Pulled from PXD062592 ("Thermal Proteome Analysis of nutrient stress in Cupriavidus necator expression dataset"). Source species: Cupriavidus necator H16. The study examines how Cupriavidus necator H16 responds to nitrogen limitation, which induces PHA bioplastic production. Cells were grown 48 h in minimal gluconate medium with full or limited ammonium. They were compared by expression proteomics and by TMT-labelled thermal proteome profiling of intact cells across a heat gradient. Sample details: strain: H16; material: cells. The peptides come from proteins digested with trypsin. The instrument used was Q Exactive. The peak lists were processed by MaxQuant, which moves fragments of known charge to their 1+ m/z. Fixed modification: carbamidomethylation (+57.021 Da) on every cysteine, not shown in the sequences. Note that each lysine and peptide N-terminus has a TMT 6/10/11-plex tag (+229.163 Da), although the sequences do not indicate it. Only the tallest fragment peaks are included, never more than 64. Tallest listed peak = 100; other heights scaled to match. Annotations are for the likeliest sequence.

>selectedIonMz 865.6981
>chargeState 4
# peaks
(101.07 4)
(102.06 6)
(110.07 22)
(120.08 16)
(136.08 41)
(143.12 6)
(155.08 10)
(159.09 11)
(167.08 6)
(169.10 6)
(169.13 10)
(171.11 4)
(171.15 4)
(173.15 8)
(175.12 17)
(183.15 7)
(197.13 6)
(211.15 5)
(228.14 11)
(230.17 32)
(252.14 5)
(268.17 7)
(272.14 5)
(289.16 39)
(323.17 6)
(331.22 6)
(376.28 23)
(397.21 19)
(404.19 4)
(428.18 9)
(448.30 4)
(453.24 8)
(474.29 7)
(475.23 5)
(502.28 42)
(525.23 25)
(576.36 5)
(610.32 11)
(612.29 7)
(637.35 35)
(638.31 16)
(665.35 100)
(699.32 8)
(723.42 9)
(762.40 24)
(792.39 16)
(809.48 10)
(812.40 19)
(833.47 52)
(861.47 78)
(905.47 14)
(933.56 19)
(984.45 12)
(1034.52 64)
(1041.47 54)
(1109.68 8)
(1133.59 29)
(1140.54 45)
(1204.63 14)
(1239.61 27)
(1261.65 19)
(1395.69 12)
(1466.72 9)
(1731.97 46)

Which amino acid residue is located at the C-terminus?
Arginine (R)

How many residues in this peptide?
Residue count: 33.

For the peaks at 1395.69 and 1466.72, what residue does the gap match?
Observed difference: 71.03. Matching residue: alanine (A). Residue mass: 71.04.

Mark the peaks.
102.06,E immonium
110.07,H immonium
136.08,Y immonium
143.12,internal GL-CO
155.08,internal PG
169.13,internal PV-CO
171.11,internal GL
175.12,y1
183.15,internal LP-CO
197.13,internal PV
211.15,internal LP
228.14,internal VAG
230.17,intact tag
252.14,internal PPG
268.17,internal LPG
272.14,y2-NH3
289.16,y2
323.17,internal PPGA
331.22,b1
404.19,y3
428.18,internal PGASD
474.29,a3
475.23,y4
502.28,b3
525.23,internal PPGASD
612.29,y5
637.35,a4
665.35,b4
699.32,y6
762.40,b5
812.40,y7
833.47,a6
861.47,b6
984.45,y9
1041.47,y10
1140.54,y11
1239.61,y12
1395.69,y14
1466.72,y15

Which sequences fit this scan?
TGNYPVPPGASDLPGLEVAGVVVGGDLSHADNR (0.99)